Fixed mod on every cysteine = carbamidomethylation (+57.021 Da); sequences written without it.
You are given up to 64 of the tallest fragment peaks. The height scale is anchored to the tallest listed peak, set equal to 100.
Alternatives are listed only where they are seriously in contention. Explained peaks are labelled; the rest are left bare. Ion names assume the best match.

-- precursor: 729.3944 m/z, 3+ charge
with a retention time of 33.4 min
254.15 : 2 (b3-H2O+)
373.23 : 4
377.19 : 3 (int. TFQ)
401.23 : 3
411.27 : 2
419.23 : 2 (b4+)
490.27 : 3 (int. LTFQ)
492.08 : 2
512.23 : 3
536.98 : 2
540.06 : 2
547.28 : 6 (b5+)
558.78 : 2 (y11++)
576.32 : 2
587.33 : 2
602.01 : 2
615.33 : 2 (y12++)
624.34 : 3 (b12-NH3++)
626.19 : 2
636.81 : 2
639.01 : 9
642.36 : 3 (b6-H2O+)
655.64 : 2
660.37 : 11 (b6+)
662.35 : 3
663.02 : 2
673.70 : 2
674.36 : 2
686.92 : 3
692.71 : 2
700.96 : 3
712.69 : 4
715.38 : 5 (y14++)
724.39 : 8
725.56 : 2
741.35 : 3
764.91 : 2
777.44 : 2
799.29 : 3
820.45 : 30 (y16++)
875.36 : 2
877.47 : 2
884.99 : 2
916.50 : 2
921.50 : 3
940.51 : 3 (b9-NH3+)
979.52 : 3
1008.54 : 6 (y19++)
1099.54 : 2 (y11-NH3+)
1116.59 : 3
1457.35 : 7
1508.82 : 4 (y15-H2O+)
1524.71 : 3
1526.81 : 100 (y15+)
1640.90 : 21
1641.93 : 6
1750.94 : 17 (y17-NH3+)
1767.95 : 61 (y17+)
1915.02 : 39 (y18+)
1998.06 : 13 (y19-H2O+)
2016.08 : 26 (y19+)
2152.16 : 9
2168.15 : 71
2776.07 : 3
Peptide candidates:
#1 GLTFQLPTVIHGTNTMVSAAK | high, 90%
Calculated mass: 2185.1565 Da
Precursor error: +2.2 ppm
Share of listed intensity explained: 62%
Cleavages seen: 8 of 20
Protein's organism: Phytophthora nicotianae
Neutral mass: 2185.161 Da

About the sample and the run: Sample source (organism): Phytophthora nicotianae. Protein cleavage by trypsin. Measurements were performed with timsTOF Pro as the instrument.